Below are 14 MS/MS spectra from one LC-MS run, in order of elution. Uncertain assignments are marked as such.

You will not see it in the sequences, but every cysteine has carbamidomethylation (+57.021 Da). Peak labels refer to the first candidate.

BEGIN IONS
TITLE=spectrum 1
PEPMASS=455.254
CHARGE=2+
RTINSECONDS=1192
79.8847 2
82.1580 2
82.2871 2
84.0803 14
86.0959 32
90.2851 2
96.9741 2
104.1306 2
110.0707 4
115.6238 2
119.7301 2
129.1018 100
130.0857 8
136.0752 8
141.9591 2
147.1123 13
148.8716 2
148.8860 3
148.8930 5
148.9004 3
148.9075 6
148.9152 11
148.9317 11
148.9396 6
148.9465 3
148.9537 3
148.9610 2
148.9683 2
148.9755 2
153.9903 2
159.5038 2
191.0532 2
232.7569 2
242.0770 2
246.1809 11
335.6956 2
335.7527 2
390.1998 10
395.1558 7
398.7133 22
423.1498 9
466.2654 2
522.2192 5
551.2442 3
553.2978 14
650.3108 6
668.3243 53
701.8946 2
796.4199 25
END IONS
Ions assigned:
- y1 +K, 147.11
- y2 +V, 246.18
- y4 +GY, 466.27
- y5 +S, 553.30
- y6 +D, 668.32
- y7 +K, 796.42
- y7++, 398.71
- y1-H2O, 129.10
- y1-NH3, 130.09
- y6-H2O, 650.31
- y7-NH3++, 390.20
- int DSGY, 423.15
- immonium K-NH3, 84.08
- immonium L/I, 86.10
- immonium Y, 136.08
Call: IKDSGYVK
Posterior probability: 98%
Mods: none | Bonds covered: 6 of 7 | Taxon: Prevotella intermedia

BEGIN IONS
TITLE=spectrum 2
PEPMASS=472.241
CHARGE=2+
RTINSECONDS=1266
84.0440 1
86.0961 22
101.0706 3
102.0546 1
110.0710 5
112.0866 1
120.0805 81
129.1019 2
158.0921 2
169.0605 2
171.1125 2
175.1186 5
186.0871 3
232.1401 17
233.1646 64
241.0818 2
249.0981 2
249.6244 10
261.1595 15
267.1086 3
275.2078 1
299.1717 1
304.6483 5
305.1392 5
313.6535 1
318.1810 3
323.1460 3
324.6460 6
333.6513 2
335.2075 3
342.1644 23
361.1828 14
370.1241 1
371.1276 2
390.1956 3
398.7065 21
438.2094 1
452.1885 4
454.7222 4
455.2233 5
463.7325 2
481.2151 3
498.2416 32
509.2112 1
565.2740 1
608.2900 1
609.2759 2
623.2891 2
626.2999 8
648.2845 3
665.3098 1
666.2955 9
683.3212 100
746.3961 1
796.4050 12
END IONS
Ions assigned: -
Call: unassigned

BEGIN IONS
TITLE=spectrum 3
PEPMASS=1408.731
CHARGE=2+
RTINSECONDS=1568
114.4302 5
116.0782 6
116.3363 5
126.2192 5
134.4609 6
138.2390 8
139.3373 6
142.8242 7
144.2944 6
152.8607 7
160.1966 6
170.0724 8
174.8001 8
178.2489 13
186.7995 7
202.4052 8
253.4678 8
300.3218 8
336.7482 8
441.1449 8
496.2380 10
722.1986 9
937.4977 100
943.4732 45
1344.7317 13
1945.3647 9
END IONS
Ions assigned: -
Call: unknown

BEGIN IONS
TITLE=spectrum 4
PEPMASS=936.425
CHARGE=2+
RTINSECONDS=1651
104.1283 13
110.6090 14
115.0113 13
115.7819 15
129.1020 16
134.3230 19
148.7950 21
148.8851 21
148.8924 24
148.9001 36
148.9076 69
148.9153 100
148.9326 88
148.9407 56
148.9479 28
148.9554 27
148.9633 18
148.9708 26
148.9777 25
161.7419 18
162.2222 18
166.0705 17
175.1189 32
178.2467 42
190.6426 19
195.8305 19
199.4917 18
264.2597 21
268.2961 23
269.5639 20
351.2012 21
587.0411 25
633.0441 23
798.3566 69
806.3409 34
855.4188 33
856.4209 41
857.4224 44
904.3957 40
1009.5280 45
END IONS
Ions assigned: -
Call: not identified

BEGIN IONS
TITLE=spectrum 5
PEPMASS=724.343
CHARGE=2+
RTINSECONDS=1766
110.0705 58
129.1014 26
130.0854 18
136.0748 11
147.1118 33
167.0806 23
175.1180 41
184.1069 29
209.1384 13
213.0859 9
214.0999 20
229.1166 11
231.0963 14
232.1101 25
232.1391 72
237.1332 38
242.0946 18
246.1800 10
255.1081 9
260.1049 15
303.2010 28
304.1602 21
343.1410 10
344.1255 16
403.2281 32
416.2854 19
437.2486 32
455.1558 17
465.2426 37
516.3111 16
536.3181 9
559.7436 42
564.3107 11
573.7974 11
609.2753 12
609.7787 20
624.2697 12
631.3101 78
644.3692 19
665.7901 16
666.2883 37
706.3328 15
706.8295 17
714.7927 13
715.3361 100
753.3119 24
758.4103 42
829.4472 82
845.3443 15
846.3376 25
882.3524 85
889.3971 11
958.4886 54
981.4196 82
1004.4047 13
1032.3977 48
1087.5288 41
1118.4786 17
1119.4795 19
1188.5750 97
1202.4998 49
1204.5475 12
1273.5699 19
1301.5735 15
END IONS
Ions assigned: -
Call: unknown
Seems to contain ions of: QMTEEANQIVER [z=2] - y1 175.12, b2 260.10, y2 304.16, y3 403.23, y4 516.31, y5 644.37, y6 758.41, y7 829.45, y8 958.49, b11 1273.57

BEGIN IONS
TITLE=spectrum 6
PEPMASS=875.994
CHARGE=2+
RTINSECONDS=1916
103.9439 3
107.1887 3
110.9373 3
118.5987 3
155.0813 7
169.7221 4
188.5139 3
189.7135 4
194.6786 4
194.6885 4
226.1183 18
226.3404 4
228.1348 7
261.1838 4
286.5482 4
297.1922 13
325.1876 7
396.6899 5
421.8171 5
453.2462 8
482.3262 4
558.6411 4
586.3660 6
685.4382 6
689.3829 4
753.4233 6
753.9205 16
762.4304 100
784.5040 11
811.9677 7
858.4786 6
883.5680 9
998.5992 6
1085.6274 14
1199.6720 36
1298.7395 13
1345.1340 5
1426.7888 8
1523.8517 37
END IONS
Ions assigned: -
Call: unknown

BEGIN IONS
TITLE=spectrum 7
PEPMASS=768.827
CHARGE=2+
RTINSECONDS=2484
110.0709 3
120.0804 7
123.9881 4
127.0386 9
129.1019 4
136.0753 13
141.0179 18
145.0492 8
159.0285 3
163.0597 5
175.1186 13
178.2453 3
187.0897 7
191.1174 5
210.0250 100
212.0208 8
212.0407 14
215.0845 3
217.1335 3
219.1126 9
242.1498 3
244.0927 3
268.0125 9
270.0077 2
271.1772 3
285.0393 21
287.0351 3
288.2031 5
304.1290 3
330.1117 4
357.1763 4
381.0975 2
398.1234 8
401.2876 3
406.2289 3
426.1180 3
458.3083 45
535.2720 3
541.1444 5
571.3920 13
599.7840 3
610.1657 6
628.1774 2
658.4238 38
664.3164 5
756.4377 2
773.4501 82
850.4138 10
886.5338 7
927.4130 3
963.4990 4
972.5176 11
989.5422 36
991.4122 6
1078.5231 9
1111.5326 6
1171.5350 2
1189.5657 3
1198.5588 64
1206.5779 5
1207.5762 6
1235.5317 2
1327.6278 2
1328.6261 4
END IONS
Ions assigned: -
Call: not identified

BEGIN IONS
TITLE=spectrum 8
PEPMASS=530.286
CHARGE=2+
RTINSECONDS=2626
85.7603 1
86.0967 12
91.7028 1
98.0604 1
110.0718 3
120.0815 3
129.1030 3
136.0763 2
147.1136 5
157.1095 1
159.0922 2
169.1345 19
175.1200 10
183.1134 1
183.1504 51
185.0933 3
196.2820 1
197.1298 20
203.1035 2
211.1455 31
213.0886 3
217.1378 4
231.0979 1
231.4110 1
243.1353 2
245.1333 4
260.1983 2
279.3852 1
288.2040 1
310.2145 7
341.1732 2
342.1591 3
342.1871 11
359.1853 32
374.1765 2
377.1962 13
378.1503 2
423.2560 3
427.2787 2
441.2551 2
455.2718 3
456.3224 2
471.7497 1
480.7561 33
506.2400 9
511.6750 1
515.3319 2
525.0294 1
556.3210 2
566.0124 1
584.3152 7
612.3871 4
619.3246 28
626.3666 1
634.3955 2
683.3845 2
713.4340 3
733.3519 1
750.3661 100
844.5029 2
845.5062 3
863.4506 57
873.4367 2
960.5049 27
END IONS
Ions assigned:
- y1 +R, 175.12
- y2 +W[Oxidation], 377.20
- y3 +E, 506.24
- y4 +L, 619.32
- y5 +M, 750.37
- y6 +I, 863.45
- y7 +P, 960.50
- y7++, 480.76
- b2 +VP, 197.13
- b3 +I, 310.21
- b4 +M, 441.26
- b6 +LE, 683.38
- y1-H2O, 157.11
- y2-H2O, 359.19
- y7-H2O++, 471.75
- a2, 169.13
- int PI-CO, 183.15
- int PI, 211.15
- int IM-CO, 217.14
- int LE, 243.14
- int IM, 245.13
- int PIM, 342.19
- int MLE, 374.18
- int PIML, 455.27
- int PIMLE, 584.32
- immonium L/I, 86.10
- immonium W, 159.09
Call: VPIMLEW[Oxidation]R
Posterior probability: 45%

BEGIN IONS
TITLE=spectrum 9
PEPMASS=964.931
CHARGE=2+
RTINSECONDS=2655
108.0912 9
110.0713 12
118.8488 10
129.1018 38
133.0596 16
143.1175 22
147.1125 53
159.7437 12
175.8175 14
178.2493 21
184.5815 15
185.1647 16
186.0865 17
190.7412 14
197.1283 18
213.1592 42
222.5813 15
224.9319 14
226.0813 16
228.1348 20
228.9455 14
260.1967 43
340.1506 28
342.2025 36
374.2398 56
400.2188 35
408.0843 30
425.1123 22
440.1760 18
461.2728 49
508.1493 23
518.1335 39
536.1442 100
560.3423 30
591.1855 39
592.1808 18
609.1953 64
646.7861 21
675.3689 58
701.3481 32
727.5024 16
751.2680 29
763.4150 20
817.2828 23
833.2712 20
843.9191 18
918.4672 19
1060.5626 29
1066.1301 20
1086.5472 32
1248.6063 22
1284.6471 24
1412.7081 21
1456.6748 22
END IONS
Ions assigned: -
Call: no peptide assigned

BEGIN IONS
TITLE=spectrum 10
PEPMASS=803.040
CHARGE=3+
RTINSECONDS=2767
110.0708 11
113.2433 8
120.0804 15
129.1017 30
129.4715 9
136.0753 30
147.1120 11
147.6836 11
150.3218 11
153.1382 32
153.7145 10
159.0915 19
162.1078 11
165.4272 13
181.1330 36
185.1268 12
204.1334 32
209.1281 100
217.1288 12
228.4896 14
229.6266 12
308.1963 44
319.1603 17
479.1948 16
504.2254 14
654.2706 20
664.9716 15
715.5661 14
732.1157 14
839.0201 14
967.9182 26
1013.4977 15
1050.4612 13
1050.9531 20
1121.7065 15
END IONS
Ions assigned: -
Call: none found

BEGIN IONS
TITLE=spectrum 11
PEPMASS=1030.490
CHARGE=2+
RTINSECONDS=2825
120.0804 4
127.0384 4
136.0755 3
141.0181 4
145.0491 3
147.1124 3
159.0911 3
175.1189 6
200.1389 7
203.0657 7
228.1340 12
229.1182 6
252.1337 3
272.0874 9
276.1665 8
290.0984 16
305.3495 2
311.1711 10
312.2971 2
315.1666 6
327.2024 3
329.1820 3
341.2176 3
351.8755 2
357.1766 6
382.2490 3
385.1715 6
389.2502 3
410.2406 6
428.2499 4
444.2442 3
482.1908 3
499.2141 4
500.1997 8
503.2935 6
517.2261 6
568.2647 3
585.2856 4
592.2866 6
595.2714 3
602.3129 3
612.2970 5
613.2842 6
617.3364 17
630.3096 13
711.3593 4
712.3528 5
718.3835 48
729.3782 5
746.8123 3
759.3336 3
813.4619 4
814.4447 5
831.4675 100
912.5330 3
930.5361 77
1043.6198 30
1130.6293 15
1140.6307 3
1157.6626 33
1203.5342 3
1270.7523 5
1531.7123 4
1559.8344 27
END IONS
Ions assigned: -
Call: no confident match

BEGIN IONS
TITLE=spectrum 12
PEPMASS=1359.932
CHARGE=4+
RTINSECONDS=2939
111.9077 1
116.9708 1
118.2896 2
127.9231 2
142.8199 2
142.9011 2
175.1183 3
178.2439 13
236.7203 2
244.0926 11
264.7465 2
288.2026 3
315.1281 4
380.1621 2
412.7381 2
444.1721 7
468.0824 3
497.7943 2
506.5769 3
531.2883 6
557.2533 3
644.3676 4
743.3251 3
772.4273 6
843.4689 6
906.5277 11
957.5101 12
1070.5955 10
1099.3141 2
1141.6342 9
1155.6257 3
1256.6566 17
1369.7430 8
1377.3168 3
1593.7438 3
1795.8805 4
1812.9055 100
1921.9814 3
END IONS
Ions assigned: -
Call: not identified

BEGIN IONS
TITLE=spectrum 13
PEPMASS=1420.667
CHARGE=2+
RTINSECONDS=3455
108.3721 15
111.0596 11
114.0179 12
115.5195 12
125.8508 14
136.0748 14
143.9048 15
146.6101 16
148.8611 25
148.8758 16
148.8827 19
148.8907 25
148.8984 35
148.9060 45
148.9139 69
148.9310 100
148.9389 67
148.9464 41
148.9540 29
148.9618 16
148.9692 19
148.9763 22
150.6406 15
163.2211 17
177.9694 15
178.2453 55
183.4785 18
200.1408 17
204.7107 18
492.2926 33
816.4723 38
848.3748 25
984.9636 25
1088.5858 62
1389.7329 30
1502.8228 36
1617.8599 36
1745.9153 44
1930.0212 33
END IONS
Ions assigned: -
Call: no peptide assigned

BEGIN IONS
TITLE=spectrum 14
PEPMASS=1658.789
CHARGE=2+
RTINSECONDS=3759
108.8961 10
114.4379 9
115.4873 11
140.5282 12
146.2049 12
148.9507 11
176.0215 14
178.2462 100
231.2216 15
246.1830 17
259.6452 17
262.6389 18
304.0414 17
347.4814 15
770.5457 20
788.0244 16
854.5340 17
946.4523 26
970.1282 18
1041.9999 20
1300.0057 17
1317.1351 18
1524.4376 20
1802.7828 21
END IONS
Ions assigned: -
Call: unassigned

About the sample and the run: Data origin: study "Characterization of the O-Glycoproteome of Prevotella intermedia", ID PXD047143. Sample: Prevotella intermedia ATCC 25611 = DSM 20706. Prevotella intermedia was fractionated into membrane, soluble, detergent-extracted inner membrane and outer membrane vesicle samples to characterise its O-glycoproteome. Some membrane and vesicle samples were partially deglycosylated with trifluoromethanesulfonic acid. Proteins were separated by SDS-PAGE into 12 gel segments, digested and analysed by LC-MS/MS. The sample: strain: ATCC 25611. Digestion enzyme: trypsin. Measurements were performed with Orbitrap Fusion Lumos as the instrument.